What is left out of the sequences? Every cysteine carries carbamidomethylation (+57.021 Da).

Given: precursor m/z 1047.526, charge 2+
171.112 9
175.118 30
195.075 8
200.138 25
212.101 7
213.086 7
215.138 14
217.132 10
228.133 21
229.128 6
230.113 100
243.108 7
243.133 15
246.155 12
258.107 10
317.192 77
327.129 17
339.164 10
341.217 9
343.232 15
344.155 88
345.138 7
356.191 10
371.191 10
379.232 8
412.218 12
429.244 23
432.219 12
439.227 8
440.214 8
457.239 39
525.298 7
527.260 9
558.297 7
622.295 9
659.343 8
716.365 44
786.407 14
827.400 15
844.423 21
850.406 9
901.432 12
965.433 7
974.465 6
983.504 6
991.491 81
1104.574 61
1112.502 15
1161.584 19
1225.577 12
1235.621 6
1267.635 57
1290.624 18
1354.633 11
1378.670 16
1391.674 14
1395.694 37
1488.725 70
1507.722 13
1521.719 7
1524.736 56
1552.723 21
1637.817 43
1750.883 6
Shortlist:
1. TQNIIEQYIFQGNLDAAR | confident
Mods: none
Elemental formula: C92H144N26O30
Calculated monoisotopic mass: 2093.0542 Da
Explained intensity: 74%
Bond coverage: 15 of 17
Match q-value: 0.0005
Source protein: Ankyrin (Fjoh_0897, A5FLI9)
Residues: 3-20
Observed mass: 2093.037 Da
Cleavage: one end was not made by the enzyme
Order not shown by the fragments: T1-Q2, N13-L14
Identified fragments: y1 (175.118); int(NI-CO) (200.138); b2-H2O (212.101); b2-NH3 (213.086); int(IE-CO) (215.138); int(NI) (228.133); y2-NH3 (229.128); b2 (230.113); int(QN) (243.108); int(IE) (243.133); y2 (246.155); int(EQ) (258.107); y3 (317.192); b3-NH3 (327.129); int(NII) (341.217); b3 (344.155); int(QNI) (356.191); int(IEQ) (371.191); a4 (429.244); y4 (432.219); b4-H2O (439.227); b4-NH3 (440.214); b4 (457.239); y6 (659.343); y7 (716.365); y8-NH3 (827.400); y8 (844.423); y9-NH3 (974.465); y9 (991.491); y10 (1104.574); y11 (1267.635); y12-NH3 (1378.670); y12 (1395.694); y13-NH3 (1507.722); y13 (1524.736); y14 (1637.817)

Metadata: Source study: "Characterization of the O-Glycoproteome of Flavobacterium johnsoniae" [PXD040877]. The analysed material came from Flavobacterium johnsoniae UW101. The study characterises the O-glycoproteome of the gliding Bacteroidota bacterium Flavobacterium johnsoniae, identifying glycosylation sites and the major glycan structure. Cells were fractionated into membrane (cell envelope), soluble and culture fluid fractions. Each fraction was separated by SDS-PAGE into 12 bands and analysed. Conditions of this sample: strain: UW101; material: soluble fraction; extract: SDS-PAGE gel bands, trypsin digest. Proteins were subjected to digestion with trypsin. Acquisition instrument: Orbitrap Fusion Lumos.